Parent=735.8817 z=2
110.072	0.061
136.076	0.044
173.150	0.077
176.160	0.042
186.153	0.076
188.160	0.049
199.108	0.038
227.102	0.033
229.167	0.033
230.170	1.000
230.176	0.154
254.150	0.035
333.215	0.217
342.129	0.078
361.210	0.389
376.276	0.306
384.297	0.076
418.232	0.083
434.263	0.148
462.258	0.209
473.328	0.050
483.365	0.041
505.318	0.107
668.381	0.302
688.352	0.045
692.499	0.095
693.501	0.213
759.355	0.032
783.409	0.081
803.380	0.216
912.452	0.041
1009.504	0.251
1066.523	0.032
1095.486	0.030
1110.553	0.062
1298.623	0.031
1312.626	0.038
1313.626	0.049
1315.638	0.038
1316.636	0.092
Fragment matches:
  376.276 y1 +K(+229.16)
  505.318 y2 +E
  668.381 y3 +Y
  783.409 y4 +D
  912.452 y5 +E
  1009.504 y6 +P
  1110.553 y7 +T
  361.210 b1 +(+229.16)-M
  462.258 b2 +T
  688.352 b4 +PE
  803.380 b5 +D
  1095.486 b7 +YE
  333.215 a1
  434.263 a2
  199.108 int TP
  227.102 int PE
  342.129 int PED
  136.076 Y immonium
  230.170 tag ion
Match: (+229.16)-MTPEDYEK(+229.16), 99%
PTMs: a TMT 6/10/11-plex tag on the N-terminus and a TMT 6/10/11-plex tag on K8
Molecular formula: C59[13C]8H105N11[15N]2O21S
Bond coverage: 7 of 7
From protein: NmrA-like family domain-containing protein 1 (NMRAL1, Q9HBL8)
Position in protein: 241-248

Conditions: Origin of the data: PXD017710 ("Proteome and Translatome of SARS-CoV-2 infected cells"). Material from Homo sapiens was analysed. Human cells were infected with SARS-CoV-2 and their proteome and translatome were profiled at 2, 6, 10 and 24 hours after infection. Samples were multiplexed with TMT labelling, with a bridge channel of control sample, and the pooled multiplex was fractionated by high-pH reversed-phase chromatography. Conditions of this sample: run type: fraction series; material: cells; fraction: 3. Protein digestion was performed with trypsin. Acquired on Q Exactive HF with HCD.